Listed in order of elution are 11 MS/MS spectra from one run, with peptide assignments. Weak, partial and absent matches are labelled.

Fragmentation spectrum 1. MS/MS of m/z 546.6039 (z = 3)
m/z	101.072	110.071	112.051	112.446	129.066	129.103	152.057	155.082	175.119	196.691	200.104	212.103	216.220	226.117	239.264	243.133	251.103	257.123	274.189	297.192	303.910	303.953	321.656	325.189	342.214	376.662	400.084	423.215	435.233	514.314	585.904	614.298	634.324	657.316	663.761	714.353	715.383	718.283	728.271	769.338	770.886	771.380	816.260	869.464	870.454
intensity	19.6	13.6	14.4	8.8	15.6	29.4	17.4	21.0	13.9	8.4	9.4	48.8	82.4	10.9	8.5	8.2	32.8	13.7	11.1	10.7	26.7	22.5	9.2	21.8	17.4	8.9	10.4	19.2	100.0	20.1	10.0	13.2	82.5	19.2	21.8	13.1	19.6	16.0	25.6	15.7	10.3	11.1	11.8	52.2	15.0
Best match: no confident match

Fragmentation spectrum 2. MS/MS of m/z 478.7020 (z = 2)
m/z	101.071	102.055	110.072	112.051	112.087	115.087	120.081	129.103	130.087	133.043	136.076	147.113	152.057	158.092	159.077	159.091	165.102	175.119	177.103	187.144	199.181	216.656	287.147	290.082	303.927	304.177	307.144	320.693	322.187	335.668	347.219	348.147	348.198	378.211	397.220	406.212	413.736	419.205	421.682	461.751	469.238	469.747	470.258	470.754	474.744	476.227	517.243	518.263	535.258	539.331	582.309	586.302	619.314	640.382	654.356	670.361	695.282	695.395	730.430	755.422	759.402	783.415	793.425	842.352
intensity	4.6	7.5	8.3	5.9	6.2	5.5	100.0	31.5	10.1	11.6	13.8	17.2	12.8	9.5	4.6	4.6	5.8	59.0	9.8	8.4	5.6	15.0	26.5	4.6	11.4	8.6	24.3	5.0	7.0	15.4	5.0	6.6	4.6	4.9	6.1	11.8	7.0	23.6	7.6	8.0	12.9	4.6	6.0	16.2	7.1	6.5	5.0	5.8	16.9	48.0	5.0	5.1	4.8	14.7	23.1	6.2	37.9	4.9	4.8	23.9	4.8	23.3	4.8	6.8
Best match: no peptide assigned

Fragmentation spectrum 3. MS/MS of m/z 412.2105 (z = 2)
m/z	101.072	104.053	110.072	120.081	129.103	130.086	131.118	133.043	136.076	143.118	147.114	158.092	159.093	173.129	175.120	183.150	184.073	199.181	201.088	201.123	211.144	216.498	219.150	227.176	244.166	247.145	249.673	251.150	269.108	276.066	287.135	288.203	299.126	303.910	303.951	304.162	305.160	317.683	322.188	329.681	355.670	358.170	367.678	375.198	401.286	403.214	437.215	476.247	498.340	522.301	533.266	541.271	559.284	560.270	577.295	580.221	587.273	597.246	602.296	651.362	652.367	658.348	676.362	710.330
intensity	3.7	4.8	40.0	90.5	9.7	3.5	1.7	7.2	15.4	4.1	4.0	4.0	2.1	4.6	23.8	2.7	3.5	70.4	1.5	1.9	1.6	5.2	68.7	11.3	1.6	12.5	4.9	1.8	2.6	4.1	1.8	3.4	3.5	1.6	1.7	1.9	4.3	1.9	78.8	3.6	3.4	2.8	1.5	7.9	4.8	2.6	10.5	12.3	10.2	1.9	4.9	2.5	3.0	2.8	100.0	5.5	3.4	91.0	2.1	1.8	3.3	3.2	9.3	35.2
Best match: not identified

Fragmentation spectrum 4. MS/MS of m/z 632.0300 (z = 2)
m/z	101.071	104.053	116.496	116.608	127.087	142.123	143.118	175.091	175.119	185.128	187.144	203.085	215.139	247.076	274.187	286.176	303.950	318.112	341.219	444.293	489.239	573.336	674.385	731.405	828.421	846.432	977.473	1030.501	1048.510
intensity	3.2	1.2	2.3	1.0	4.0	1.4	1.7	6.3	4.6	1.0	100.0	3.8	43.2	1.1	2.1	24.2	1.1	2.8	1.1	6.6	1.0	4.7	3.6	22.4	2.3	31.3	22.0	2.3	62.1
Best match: no reliable match

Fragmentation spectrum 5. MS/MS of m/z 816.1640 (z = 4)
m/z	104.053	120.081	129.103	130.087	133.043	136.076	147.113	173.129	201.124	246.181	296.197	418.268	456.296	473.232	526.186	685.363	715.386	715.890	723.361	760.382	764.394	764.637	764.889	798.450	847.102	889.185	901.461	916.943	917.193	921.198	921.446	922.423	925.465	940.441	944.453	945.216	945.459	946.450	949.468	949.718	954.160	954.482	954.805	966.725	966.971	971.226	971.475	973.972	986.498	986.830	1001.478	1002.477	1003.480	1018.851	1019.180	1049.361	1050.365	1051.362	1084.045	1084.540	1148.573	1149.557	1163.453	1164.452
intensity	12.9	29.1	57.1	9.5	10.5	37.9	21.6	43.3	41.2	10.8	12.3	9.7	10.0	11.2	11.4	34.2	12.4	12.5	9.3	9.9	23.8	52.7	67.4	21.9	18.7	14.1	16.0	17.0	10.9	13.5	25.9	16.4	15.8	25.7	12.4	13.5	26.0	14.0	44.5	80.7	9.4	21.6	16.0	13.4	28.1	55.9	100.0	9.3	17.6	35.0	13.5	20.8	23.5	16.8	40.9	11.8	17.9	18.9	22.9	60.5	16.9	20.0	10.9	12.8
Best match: QQWPIKNNQHTVEMTLGGGAC(+57.02)IIGGDLPAR - 55%
Assignments: 104.053 immonium M, 133.043 immonium C(cam), 456.296 y4, 685.363 y7, 764.394 y16^2, 798.450 y8, 1003.480 b17^2

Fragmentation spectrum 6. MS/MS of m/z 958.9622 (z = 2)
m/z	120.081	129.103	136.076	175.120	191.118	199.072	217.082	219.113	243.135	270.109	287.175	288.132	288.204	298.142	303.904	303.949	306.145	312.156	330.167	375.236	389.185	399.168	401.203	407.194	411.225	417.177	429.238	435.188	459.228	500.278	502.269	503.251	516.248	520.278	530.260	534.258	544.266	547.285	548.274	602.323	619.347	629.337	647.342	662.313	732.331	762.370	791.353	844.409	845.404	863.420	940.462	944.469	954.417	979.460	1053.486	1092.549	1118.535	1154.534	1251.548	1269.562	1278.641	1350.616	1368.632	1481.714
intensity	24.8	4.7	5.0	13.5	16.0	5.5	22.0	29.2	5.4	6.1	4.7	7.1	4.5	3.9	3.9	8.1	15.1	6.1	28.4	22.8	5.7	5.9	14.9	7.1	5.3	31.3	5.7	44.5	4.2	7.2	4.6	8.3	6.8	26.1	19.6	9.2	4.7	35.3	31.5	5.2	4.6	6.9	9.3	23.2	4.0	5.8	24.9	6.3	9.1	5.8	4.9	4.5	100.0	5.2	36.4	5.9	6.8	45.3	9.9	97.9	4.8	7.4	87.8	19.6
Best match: FASEIVDTVYEDGDSIR selected as M+1 - 90%
Assignments: 120.081 immonium F, 136.076 immonium Y, 175.120 y1, 191.118 a2, 199.072 SE-H2O internal, 217.082 SE internal, 219.113 b2, 243.135 EI internal, 288.132 b3-H2O, 288.204 y2, 306.145 b3, 312.156 SEI-H2O internal, 330.167 SEI internal, 375.236 y3, 401.203 ASEI internal, 407.194 a4, 417.177 b4-H2O, 429.238 SEIV internal, 435.188 b4, 520.278 a5, 530.260 b5-H2O, 547.285 y5, 548.274 b5, 619.347 a6, 629.337 b6-H2O, 647.342 b6, 662.313 y6, 762.370 b7, 791.353 y7, 845.404 b8-H2O, 863.420 b8, 944.469 b9-H2O, 954.417 y8, 1053.486 y9, 1154.534 y10, 1251.548 y11-H2O, 1269.562 y11, 1350.616 y12-H2O, 1368.632 y12, 1481.714 y13

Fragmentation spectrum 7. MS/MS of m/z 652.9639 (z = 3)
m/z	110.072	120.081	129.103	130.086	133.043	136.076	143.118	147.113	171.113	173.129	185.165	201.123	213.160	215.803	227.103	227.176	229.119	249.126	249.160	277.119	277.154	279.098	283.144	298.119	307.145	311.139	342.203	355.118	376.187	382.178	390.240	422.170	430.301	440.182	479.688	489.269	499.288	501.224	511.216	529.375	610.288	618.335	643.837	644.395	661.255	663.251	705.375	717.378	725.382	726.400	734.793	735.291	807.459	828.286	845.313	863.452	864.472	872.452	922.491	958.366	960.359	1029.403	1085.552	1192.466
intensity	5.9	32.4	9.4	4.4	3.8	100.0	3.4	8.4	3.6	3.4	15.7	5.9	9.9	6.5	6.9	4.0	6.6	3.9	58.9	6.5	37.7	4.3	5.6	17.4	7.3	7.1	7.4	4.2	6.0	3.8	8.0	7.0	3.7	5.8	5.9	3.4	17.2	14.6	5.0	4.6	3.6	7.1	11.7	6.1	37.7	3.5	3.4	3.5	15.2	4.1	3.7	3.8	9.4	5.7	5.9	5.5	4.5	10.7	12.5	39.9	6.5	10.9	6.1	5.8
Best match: unassigned

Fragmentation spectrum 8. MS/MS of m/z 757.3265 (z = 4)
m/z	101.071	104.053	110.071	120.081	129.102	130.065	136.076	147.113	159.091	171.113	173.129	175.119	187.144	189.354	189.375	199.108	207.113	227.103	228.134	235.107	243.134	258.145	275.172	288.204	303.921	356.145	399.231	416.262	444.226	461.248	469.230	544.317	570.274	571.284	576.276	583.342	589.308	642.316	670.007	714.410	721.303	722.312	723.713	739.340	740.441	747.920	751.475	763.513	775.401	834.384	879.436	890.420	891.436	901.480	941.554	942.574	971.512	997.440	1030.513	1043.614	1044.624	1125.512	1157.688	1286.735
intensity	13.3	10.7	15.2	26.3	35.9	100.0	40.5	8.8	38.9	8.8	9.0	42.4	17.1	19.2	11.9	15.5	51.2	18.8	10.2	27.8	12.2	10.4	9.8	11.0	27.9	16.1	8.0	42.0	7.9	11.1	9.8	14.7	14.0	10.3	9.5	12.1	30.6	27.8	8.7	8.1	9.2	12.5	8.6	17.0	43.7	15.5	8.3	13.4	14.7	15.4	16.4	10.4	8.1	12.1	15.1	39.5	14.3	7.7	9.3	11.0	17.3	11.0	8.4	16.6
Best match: no reliable match

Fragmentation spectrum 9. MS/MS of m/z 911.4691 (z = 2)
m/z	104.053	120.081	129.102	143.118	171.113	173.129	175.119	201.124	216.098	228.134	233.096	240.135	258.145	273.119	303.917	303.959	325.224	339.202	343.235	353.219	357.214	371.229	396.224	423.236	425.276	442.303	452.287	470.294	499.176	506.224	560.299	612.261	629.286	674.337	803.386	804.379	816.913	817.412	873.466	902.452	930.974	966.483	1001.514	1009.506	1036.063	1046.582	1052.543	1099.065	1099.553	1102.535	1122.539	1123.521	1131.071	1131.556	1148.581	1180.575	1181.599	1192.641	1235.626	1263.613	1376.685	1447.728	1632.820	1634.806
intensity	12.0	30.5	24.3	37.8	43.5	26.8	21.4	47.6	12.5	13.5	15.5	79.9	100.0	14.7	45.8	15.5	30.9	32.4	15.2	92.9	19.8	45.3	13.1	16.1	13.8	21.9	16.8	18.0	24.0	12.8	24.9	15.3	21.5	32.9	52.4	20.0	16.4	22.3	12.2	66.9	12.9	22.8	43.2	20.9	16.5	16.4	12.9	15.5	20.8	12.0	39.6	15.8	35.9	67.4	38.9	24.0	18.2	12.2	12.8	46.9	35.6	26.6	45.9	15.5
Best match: no confident match

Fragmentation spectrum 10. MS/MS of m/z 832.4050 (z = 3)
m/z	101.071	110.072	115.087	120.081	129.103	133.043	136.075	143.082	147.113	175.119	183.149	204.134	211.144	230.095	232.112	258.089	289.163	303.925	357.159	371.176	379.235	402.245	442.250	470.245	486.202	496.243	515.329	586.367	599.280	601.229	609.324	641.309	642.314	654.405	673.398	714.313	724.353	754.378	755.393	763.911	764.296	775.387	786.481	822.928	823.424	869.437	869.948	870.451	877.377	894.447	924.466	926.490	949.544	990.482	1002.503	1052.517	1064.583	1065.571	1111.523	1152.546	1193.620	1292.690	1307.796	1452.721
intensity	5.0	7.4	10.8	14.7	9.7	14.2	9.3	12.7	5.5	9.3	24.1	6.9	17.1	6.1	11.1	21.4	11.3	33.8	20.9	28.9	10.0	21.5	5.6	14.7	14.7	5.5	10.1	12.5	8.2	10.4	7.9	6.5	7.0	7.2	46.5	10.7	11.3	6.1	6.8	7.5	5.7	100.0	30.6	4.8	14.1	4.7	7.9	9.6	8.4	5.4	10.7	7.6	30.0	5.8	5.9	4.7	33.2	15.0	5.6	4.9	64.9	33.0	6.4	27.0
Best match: not identified
Some peaks fit a peptide that may have been co-isolated: LPC(+57.02)VEDYLSAILNR [z=2] - 175.119 y1, 211.144 b2, 289.163 y2, 371.176 b3, 402.245 y3, 470.245 b4, 515.329 y4, 586.367 y5, 673.398 y6, 714.313 b6, 786.481 y7, 877.377 b7, 949.544 y8, 1193.620 y10, 1292.690 y11, 1452.721 y12

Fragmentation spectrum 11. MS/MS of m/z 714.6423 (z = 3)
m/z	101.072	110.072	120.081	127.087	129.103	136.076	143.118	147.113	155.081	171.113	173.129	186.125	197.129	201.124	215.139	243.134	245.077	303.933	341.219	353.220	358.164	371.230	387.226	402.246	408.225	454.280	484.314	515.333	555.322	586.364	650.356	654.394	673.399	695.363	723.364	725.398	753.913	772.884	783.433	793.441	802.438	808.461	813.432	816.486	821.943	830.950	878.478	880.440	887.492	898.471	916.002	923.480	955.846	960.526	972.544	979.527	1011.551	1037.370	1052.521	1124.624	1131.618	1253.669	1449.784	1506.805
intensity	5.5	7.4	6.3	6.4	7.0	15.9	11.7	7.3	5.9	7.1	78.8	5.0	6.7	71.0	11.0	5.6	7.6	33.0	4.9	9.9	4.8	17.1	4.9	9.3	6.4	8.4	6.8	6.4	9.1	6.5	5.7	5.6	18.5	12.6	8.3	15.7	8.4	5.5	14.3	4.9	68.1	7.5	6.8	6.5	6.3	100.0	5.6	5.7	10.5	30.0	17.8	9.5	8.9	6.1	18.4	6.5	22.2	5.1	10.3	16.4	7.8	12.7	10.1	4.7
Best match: no reliable match
Some peaks fit a peptide that may have been co-isolated: TVLGIGPGPVELIDEVTGHLK [z=3] - 147.113 y1, 201.124 b2, 371.230 b4, 454.280 y4, 484.314 b5, 555.322 y5, 654.394 y6, 783.433 y7, 1011.551 y9, 1124.624 y10, 1253.669 y11

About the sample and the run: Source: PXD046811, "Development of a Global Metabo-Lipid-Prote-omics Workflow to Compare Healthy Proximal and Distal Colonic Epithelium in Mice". Species: Mus musculus. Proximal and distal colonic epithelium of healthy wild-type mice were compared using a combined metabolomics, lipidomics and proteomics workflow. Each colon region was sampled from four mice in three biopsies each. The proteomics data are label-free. The sample: genotype: wild type; health: healthy. enzyme=trypsin. Which instrument and fragmentation? Q Exactive HF-X and HCD.